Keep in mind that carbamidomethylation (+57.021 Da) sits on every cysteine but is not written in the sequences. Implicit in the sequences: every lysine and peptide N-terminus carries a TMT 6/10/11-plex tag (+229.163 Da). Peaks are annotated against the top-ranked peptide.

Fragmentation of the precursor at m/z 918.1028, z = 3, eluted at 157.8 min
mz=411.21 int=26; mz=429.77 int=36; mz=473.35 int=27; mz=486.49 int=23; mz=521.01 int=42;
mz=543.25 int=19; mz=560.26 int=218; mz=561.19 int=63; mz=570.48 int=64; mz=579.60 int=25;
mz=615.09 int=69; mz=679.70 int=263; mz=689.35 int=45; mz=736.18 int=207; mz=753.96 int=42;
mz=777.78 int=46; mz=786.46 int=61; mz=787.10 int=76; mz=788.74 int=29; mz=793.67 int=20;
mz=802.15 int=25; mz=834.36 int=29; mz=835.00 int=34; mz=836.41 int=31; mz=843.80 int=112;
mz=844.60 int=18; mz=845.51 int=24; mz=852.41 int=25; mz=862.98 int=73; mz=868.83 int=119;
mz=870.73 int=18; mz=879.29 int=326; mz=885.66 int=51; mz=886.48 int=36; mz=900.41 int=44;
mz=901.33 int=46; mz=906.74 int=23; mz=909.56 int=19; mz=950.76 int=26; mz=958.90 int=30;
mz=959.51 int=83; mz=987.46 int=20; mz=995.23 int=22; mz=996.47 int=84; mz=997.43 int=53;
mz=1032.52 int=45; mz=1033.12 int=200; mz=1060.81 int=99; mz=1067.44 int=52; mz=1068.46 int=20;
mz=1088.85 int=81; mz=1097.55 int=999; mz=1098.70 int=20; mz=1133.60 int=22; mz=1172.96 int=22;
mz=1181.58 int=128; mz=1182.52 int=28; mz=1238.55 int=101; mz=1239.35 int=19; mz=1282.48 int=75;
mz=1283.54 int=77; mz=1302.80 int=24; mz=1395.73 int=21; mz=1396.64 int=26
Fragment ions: b5++ at 429.77; y5+ at 560.26; y5+ M+1 at 561.19; b10++ at 679.70; b11++ at 736.18; b12++ at 786.46; y7+ at 836.41; b13++ at 843.80; b14++ at 879.29; b15++ at 958.90; y8+ at 996.47; y8+ M+1 at 997.43; b16++ at 1032.52; y9+ at 1067.44; y9+ M+1 at 1068.46; y10+ at 1181.58; y10+ M+1 at 1182.52; b20++ at 1238.55; y11+ at 1282.48; y12+ at 1395.73
Peptide call: AYHEQLSVAEITNACFEPANQM (near certain)
Modified residues: only the fixed ones
Monoisotopic mass: 2751.2835 Da
Mass error: +1.1 ppm
Termini: one end was not made by the enzyme

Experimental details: The sample was obtained from Homo sapiens. The sample: run type: fraction series; strain: Jurkat; material: cells; health: T-cell acute lymphoblastic leukemia cell line; time: 4 hours; tmt channels: vehicle (DMSO) x3, ALV1 1 µM, ALV2 1 µM; fraction: 11. The proteins underwent trypsin digestion. Which instrument and fragmentation? Orbitrap Fusion Lumos and CID. Expect fragment mass errors of up to 0.5 m/z.